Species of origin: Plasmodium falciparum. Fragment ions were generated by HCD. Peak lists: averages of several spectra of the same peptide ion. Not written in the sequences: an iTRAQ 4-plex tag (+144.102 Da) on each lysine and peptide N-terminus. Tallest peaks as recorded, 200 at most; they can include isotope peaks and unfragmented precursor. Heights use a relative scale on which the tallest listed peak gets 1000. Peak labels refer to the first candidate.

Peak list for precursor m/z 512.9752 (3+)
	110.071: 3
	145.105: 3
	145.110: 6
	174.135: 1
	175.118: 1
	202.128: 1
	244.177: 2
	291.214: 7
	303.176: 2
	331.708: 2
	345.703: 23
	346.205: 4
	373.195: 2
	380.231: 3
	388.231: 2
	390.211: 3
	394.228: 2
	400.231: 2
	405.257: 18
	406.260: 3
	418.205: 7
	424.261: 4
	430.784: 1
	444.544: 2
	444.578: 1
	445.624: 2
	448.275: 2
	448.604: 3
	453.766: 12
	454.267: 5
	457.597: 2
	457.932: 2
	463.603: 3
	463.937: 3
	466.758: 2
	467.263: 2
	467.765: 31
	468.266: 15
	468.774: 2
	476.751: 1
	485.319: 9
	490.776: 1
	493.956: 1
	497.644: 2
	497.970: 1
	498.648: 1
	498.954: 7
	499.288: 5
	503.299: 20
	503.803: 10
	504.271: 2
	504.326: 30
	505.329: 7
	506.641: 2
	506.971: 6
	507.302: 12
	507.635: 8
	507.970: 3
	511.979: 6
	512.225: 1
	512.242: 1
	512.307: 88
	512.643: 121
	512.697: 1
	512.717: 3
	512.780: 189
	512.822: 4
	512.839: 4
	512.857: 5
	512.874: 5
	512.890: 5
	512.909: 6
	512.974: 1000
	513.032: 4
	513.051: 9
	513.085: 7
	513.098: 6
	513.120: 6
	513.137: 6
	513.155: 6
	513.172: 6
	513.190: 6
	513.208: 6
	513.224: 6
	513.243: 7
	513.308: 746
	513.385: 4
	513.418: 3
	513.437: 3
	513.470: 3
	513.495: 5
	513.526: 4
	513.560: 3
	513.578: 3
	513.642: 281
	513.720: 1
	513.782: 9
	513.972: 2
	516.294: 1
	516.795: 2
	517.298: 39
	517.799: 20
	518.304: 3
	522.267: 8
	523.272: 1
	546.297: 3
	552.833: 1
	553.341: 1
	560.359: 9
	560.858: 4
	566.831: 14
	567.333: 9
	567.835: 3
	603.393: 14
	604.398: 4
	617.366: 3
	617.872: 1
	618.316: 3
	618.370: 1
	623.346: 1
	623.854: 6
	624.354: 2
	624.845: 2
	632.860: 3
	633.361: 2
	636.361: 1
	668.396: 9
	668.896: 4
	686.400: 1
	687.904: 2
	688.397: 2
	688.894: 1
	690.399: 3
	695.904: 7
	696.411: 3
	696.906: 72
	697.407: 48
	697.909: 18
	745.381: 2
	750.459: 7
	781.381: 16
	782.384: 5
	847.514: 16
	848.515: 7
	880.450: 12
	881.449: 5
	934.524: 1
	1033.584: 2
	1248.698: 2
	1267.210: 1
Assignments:
  291.214 y1
  405.257 y2
  504.326 y3
  603.393 y4
  750.459 y5
  847.514 y6
  424.261 y6++
  560.359 y7++
  668.396 y9++
  202.128 b1
  418.205 b3
  690.399 b4
  345.703 b4++
  394.228 b5++
  934.524 b6
  467.765 b6++
  1033.584 b7
  517.298 b7++
  566.831 b8++
  623.854 b9++
  388.231 y2-NH3
  174.135 a1
  390.211 a3
  506.971 p-H2O+++
  507.302 p-NH3+++
  512.974 p+++
  145.110 intact tag
  346.205 b4++ 13C
  406.260 y2 13C
  468.266 b6++ 13C
  468.774 b6++ 13C2
  505.329 y3 13C
  507.635 p-NH3+++ 13C
  507.970 p-NH3+++ 13C2
  517.799 b7++ 13C
  518.304 b7++ 13C2
  560.858 y7++ 13C
  567.333 b8++ 13C
  567.835 b8++ 13C2
  604.398 y4 13C
  624.354 b9++ 13C
  668.896 y9++ 13C
  848.515 y6 13C
Possible peptides:
1. GSEKPFVVNK	0.99
Molecular formula: C62[13C]9H117N16[15N]3O18; Monoisotopic mass: 1535.9037 Da; Order not fixed by the main ion series: S2-E3